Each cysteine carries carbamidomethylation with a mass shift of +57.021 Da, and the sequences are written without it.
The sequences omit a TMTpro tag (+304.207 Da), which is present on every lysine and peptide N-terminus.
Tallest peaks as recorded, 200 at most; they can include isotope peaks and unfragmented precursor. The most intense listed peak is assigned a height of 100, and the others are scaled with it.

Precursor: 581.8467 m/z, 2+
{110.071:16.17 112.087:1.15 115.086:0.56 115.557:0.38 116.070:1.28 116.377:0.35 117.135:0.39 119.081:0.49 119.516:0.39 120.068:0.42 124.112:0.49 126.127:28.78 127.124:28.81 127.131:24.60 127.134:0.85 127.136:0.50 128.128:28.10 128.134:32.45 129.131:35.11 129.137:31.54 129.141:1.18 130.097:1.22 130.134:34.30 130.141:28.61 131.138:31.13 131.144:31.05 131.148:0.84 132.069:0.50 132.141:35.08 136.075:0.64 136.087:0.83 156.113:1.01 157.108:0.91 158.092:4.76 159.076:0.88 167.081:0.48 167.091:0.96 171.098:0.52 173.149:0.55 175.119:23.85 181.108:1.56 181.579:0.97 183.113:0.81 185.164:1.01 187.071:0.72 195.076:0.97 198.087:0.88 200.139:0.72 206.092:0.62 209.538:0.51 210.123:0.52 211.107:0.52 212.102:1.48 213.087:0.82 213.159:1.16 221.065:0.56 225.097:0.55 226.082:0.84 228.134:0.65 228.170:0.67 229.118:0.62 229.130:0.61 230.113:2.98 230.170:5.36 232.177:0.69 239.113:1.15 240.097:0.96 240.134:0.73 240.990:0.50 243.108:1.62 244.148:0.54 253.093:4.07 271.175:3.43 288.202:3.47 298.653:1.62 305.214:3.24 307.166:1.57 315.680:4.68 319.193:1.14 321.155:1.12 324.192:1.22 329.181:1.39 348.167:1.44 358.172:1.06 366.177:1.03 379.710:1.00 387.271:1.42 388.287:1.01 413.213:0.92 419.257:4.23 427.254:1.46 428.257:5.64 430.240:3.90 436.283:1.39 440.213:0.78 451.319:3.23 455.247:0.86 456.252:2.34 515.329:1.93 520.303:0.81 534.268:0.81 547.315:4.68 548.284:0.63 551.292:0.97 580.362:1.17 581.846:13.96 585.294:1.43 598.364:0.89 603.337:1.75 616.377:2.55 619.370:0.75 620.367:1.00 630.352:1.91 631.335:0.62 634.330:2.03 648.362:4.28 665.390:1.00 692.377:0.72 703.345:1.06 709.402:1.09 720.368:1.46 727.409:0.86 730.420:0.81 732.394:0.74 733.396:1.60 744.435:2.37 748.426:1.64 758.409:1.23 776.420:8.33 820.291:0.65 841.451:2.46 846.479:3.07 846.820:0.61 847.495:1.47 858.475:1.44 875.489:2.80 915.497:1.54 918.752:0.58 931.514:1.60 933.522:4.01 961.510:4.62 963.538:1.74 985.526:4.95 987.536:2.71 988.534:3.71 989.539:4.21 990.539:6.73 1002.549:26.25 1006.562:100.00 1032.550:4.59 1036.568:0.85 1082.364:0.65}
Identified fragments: 175.119 = y1, 288.202 = y2, 387.271 = y3, 515.329 = y4, 616.377 = y5, 744.435 = y6, 419.257 = b1, 547.315 = b2, 648.362 = b3, 776.420 = b4, 875.489 = b5, 157.108 = y1-H2O, 158.092 = y1-NH3, 271.175 = y2-NH3, 598.364 = y5-H2O, 727.409 = y6-NH3, 630.352 = b3-H2O, 631.335 = b3-NH3, 758.409 = b4-H2O, 620.367 = a3, 748.426 = a4, 847.495 = a5, 581.846 = prec++, 329.181 = internal TQV, 358.172 = internal QTQ, 112.087 = R-NH3 immonium, 305.214 = whole tag, 126.127 = tag reporter, 127.124 = tag reporter, 127.131 = tag reporter, 127.134 = tag reporter, 127.136 = tag reporter, 128.128 = tag reporter, 128.134 = tag reporter, 129.131 = tag reporter, 129.137 = tag reporter, 129.141 = tag reporter, 130.134 = tag reporter, 130.141 = tag reporter, 131.138 = tag reporter, 131.144 = tag reporter, 131.148 = tag reporter, 132.141 = tag reporter
Match: NQTQVLR
P(correct): 0.99
Not ruled out: none
Calculated mass: 1161.6791 Da
Error: -0.2 ppm
Explained intensity: 61%
Bond coverage: 6 of 6
Protein's organism: Mus musculus
Order not fixed by the main ion series: none

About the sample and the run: The sample was prepared from Mus musculus. Recorded for this sample: material: chondrocytes; extract: total protein (unenriched); fraction: 10. Enzyme used for proteolysis: trypsin. Mass spectrometer used: Orbitrap Fusion Lumos.